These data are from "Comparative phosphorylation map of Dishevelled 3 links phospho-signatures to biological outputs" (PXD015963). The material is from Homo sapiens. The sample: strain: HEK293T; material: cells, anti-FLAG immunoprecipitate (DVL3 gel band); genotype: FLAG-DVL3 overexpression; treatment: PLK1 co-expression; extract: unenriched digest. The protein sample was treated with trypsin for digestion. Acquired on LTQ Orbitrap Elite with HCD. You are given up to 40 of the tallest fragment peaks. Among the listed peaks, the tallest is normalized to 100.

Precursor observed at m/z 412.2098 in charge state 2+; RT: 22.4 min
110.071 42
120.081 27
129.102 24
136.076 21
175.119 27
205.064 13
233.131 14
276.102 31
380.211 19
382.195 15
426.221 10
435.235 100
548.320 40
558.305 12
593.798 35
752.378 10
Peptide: AGM(ox)IPYR
Confidence in the match: 99%
Not ruled out: none found
Mods: oxidation on M3
Elemental formula: C36H58N10O10S
Monoisotopic mass: 822.4058 Da
Intensity explained: 59%
Bonds covered: 4 of 6
Measured neutral mass: 822.405 Da
Residues whose order the peaks leave open: G2-M3, P5-Y6
Explained peaks: y1 (175.12), y3 (435.24), y4 (548.32), y6 (752.38), b3 (276.10), parent-CH4SO++ (380.21), int GM(ox) (205.06), imm. Y (136.08)